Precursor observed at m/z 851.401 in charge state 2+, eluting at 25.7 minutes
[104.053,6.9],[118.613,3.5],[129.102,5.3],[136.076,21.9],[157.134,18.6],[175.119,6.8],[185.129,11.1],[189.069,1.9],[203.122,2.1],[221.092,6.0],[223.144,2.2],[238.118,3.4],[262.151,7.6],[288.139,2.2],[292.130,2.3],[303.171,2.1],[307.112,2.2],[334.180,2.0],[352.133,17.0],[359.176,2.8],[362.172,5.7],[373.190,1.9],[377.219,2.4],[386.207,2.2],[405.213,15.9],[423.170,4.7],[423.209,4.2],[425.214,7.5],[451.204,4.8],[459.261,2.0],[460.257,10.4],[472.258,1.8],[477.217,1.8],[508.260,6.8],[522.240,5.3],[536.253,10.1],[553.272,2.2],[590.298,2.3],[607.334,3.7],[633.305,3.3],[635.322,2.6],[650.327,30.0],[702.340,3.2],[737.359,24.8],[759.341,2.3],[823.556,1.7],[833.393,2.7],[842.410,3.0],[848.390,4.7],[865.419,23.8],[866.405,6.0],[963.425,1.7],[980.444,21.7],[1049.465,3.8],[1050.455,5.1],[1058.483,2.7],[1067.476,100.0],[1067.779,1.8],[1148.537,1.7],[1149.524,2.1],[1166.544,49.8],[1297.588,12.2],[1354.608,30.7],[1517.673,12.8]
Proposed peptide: AIYGMVSDQSPQYSR
Est. probability: 99%
Lower-ranked matches: -
Mods: none; Chemical formula: C73H112N20O25S; Calculated mass: 1700.7828 Da; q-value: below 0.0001; Protein: Lipid A biosynthesis acyltransferase (Celly_2817, F0RBI4); Species: Cellulophaga lytica; Order not shown by the fragments: A1-I2
Identified fragments:
[104.053,6.9] <M immonium>,[118.613,3.5] <?>,[129.102,5.3] <?>,[136.076,21.9] <Y immonium>,[157.134,18.6] <a2>,[175.119,6.8] <y1>,[185.129,11.1] <b2>,[189.069,1.9] <int GM>,[203.122,2.1] <?>,[221.092,6.0] <int YG>,[223.144,2.2] <?>,[238.118,3.4] <?>,[262.151,7.6] <y2>,[288.139,2.2] <int GMV>,[292.130,2.3] <int QY>,[303.171,2.1] <?>,[307.112,2.2] <?>,[334.180,2.0] <?>,[352.133,17.0] <int YGM>,[359.176,2.8] <?>,[362.172,5.7] <?>,[373.190,1.9] <?>,[377.219,2.4] <a4>,[386.207,2.2] <?>,[405.213,15.9] <b4>,[423.170,4.7] <?>,[423.209,4.2] <?>,[425.214,7.5] <y3>,[451.204,4.8] <int YGMV>,[459.261,2.0] <?>,[460.257,10.4] <?>,[472.258,1.8] <?>,[477.217,1.8] <?>,[508.260,6.8] <a5>,[522.240,5.3] <?>,[536.253,10.1] <b5>,[553.272,2.2] <y4>,[590.298,2.3] <?>,[607.334,3.7] <?>,[633.305,3.3] <y5-NH3>,[635.322,2.6] <b6>,[650.327,30.0] <y5>,[702.340,3.2] <?>,[737.359,24.8] <y6>,[759.341,2.3] <y13^2>,[823.556,1.7] <?>,[833.393,2.7] <?>,[842.410,3.0] <?>,[848.390,4.7] <y7-NH3>,[865.419,23.8] <y7>,[866.405,6.0] <?>,[963.425,1.7] <y8-NH3>,[980.444,21.7] <y8>,[1049.465,3.8] <y9-H2O>,[1050.455,5.1] <y9-NH3>,[1058.483,2.7] <?>,[1067.476,100.0] <y9>,[1067.779,1.8] <?>,[1148.537,1.7] <y10-H2O>,[1149.524,2.1] <b11>,[1166.544,49.8] <y10>,[1297.588,12.2] <y11>,[1354.608,30.7] <y12>,[1517.673,12.8] <y13>

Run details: Species listed for the study: Cellulophaga lytica and Pseudosulfitobacter pseudonitzschiae. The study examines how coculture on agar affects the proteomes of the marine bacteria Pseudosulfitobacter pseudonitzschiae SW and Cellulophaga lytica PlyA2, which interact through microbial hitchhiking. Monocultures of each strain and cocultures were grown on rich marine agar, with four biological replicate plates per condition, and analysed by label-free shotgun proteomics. The sample: material: cells from agar colonies; medium: RMAR agar (1.2% agar). Digested with trypsin. Measured on Orbitrap Exploris 480 (HCD).